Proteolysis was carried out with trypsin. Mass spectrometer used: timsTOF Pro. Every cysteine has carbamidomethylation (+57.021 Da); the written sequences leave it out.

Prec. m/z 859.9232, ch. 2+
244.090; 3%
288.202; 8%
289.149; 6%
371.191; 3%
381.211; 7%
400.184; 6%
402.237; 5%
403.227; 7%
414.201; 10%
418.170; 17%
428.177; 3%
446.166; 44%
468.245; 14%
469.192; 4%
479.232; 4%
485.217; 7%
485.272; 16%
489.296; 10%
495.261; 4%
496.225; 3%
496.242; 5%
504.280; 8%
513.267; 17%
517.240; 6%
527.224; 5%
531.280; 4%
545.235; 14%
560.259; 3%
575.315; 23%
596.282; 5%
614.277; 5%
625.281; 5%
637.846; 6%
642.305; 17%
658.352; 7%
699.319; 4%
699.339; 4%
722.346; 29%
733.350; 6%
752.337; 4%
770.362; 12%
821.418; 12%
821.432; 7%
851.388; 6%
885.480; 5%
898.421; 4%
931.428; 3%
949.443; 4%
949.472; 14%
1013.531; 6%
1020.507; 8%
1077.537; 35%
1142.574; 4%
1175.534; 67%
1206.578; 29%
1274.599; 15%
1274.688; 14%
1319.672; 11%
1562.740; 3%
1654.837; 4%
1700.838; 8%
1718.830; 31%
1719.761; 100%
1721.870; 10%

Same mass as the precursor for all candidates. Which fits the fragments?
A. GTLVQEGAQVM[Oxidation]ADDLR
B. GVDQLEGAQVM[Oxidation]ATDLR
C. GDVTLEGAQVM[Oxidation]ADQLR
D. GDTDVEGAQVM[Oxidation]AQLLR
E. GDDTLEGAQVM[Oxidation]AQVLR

The answer is B, GVDQLEGAQVM[Oxidation]ATDLR.

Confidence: 0.99
Explained peaks:
- y2, 288.202
- y3, 403.227
- y4, 504.280
- y5, 575.315
- y6, 722.346
- y7, 821.418
- y8, 949.472
- y9, 1020.507
- y10, 1077.537
- y11, 1206.578
- y12, 1319.672
- y14, 1562.740
- b4, 400.184
- b5, 513.267
- b6, 642.305
- b7, 699.339
- b8, 770.362
- b9, 898.421
- y6-64, 658.352
- y8-64, 885.480
- y10-64, 1013.531
- y11-64, 1142.574
- b5-18, 495.261
- b5-17, 496.242
- b6-17, 625.281
- a5, 485.272
- parent, 1718.830
- int(QLE), 371.191
Probable co-eluting peptide: DSGWVPETDEDKWR, charge 2, m/z 860.38; its peaks: b4 446.166, y3 489.296, b5 545.235, y9 1175.534, y10 1274.599